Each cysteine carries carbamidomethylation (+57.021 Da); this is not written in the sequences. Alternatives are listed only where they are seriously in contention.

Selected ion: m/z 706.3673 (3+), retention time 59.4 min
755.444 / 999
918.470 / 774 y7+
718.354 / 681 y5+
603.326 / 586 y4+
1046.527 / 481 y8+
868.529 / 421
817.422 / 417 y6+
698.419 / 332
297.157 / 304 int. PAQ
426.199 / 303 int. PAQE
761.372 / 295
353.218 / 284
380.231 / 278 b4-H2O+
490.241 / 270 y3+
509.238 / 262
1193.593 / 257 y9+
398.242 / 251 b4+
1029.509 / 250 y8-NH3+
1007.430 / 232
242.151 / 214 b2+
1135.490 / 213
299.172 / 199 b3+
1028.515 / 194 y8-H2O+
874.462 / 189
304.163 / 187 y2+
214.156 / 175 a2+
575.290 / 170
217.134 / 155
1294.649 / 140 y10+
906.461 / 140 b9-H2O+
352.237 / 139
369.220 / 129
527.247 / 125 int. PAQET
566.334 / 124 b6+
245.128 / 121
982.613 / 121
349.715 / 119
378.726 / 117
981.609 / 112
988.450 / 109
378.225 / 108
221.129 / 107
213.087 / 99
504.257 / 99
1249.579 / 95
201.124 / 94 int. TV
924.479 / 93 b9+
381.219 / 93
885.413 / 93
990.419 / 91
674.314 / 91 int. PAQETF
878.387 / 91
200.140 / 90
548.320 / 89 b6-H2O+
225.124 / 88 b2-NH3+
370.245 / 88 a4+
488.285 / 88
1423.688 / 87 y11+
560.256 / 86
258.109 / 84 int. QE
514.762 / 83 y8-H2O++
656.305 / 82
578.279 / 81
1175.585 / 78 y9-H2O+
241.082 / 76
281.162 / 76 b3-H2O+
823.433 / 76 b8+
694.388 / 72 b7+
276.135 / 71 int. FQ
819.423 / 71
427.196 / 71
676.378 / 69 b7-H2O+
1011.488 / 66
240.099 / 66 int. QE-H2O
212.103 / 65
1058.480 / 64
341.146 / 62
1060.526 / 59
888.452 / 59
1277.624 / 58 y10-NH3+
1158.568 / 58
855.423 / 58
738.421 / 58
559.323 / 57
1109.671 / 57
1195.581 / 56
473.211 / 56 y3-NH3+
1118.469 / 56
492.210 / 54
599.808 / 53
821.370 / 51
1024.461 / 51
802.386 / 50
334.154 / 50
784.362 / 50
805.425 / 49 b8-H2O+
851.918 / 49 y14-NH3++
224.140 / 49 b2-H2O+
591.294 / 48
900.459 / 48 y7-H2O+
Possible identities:
1) QLGVPAQETFQTVDLWER | strong, 90%
Precursor error: +10.0 ppm
Explained intensity: 52%
Backbone bonds with an ion: 14 of 17
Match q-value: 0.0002
Protein: Transgelin (LOC113510625, A0A6J1WGG7)
Protein positions: 99-116
Order not shown by the fragments: Q1-L2, P5-A6, E17-R18

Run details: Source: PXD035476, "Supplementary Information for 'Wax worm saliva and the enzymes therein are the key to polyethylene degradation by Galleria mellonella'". The sample was obtained from Galleria mellonella. The sample: material: saliva; time: larva; medium: beeswax. Cleaved with trypsin. Instrument used: Q Exactive HF.